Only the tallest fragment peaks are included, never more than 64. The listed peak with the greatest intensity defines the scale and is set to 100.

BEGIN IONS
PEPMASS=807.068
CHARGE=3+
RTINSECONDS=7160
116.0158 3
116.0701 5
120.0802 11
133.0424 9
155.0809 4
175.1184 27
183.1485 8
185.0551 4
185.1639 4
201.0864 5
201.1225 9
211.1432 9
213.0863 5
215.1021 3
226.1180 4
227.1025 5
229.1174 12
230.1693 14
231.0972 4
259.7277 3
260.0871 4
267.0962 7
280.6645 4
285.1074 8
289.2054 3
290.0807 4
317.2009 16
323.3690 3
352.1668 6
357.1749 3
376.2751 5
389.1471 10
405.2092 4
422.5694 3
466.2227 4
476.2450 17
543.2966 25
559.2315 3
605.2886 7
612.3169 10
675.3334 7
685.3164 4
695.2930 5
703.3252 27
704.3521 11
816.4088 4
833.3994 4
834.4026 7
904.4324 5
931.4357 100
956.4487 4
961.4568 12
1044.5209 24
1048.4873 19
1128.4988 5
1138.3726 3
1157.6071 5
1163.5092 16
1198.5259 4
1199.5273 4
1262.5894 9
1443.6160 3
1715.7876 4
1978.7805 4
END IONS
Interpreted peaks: y1 +R 175.1184 | y3 +TE 405.2092 | y4 +A 476.2450 | y5 +E 605.2886 | y6 +V 704.3521 | y7 +E 833.3994 | y8 +A 904.4324 | y9 +G 961.4568 | y10 +S 1048.4873 | y11 +D 1163.5092 | y12 +V 1262.5894 | b1 +[TMT6plex]-S 317.2009 | b3 +PE 543.2966 | b4 +C[Carbamidomethyl] 703.3252 | b5 +L 816.4088 | b6 +D 931.4357 | b7 +L 1044.5209 | b8 +L 1157.6071 | b4-H2O 685.3164 | a1 289.2054 | a4 675.3334 | int AE 201.0864 | int LD-CO 201.1225 | int TE-H2O 213.0863 | int VD 215.1021 | int PE 227.1025 | int LD 229.1174 | int TE 231.0972 | int DSG 260.0871 | int EC[Carbamidomethyl] 290.0807 | int GAEV 357.1749 | int C[Carbamidomethyl]LD 389.1471 | C(cam) immonium 133.0424 | whole tag 230.1693
ID: [TMT6plex]-SPEC[Carbamidomethyl]LDLLVDSGAEVEATER (secure)
Modifications: a TMT 6/10/11-plex tag on the N-terminus and carbamidomethylation on C4; Formula: C98[13C]4H168N25[15N]O39S; Calculated monoisotopic mass: 2418.1787 Da; Share of listed intensity explained: 74%; Bonds covered: 17 of 19; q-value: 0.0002; Order not fixed by the main ion series: P2-E3, T18-E19

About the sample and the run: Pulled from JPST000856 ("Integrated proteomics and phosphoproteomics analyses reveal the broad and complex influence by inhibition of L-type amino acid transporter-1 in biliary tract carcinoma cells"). Species: Homo sapiens. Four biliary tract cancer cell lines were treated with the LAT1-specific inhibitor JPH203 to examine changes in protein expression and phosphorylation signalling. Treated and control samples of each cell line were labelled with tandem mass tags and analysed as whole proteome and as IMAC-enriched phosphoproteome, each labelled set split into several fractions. Experimental condition: strain: KKU-100; material: biliary tract cancer cells; extract: whole proteome. Enzyme: trypsin. MS used: Q Exactive.